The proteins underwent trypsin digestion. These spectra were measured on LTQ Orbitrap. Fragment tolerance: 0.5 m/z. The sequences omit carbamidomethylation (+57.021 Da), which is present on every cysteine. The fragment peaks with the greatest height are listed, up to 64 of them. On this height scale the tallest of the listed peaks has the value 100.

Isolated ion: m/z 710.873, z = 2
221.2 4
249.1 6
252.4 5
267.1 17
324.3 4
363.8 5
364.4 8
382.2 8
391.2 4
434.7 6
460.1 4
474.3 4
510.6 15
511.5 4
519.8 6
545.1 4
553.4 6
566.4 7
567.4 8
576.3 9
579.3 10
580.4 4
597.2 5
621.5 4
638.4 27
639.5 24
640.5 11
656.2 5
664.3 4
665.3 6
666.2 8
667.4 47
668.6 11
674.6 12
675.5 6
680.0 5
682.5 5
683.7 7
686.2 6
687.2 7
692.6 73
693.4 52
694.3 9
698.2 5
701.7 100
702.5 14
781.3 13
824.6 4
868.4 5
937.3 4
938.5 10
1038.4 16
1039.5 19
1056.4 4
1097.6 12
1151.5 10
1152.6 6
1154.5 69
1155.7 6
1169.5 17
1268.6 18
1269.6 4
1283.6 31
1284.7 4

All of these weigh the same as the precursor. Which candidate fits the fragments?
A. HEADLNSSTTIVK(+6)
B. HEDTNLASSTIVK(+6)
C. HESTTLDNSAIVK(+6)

B - HEDTNLASSTIVK(+6). For the b and y ions, the match counts are 10 for A, 18 for B and 7 for C.

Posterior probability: 99%
Annotated peaks:
249.1  b2-H2O
267.1  b2
382.2  b3
553.4  y5
579.3  b5-H2O
580.4  b5-H2O+i
597.2  b5
701.7  parent-H2O(2+)
781.3  b7
824.6  y8
868.4  b8
937.3  b9-H2O
938.5  y9
1038.4  b10-H2O
1039.5  y10
1056.4  b10
1151.5  b11-H2O
1152.6  b11-H2O+i
1154.5  y11
1155.7  y11+i
1169.5  b11
1268.6  b12
1269.6  b12+i
1283.6  y12
1284.7  y12+i